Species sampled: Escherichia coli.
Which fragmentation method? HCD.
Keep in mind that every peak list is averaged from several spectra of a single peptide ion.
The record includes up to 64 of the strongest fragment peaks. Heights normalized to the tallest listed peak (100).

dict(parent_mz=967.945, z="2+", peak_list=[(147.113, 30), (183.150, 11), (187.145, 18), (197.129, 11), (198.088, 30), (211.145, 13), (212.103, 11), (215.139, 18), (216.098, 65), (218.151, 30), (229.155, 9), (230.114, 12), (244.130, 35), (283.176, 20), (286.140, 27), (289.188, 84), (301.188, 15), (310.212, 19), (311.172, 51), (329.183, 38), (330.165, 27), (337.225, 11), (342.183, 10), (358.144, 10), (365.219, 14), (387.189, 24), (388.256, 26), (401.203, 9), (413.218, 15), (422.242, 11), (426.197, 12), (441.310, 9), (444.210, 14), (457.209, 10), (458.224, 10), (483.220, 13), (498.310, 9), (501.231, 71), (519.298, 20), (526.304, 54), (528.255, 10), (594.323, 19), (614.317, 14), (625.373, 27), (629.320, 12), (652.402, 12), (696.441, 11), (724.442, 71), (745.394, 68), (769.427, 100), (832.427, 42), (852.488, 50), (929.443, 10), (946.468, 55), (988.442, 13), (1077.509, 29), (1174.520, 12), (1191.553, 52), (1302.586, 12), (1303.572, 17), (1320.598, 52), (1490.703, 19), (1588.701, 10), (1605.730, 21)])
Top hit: ATID(+43.99)GLENMNSPEMVAAK (secure, 99%)
PTMs: carboxylation on D4 | Calculated monoisotopic mass: 1933.8761 Da | Share of listed intensity explained: 35% | Residues the ladder does not order: A1-D4, G5-L6, P12-E13
Fragment matches:
y(1)+ +K	147.11
y(2)+ +A	218.15
y(3)+ +A	289.19
y(4)+ +V	388.26
y(5)+ +M	519.30
y(7)+ +PE	745.39
y(8)+ +S	832.43
y(9)+ +N	946.47
y(10)+ +M	1077.51
y(11)+ +N	1191.55
y(12)+ +E	1320.60
y(14)+ +GL	1490.70
y(9)-NH3+	929.44
y(11)-NH3+	1174.52
y(12)-H2O+	1302.59
y(12)-NH3+	1303.57
int(PEM)	358.14
int(PEMV)	457.21
int(PEMVA)	528.26